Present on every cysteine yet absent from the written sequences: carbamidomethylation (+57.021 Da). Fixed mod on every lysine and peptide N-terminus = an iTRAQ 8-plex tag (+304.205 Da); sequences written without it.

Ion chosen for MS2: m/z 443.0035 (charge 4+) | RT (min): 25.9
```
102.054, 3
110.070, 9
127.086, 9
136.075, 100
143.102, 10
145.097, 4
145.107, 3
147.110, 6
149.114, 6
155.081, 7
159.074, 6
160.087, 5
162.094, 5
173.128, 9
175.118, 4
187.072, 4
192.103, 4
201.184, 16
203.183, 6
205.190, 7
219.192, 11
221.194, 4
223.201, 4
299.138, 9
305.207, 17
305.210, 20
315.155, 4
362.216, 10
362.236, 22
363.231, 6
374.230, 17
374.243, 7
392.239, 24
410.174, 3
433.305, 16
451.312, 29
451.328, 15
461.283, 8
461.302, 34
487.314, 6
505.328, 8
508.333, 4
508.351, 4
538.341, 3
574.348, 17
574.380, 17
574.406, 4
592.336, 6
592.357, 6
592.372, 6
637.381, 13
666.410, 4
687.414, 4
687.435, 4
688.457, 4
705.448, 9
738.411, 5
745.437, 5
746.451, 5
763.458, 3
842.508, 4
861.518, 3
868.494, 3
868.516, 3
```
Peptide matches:
  SISLYYTGEK [secure]
Elemental formula: C67[13C]14H129N17[15N]2O24; Precursor error: -1.1 ppm; Intensity explained: 41%; Bond coverage: 7 of 9; Protein match: Nucleolin (NCL, A0ABI7ZIZ4); Residues: 502-511
Labelled peaks: 102.054 (imm. E), 136.075 (imm. Y), 305.210 (tag ion), 392.239 (b1+), 433.305 (y1-H2O+), 451.312 (y1+), 487.314 (b2-H2O+), 505.328 (b2+), 574.348 (b3-H2O+), 592.357 (b3+), 637.381 (y3+), 687.435 (b4-H2O+), 705.448 (b4+), 868.516 (b5+)

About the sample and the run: Sample organism: Felis catus. Recorded for this sample: time: 7 days post-infection. The peptides result from digestion with trypsin. Instrument for these spectra: TripleTOF 5600.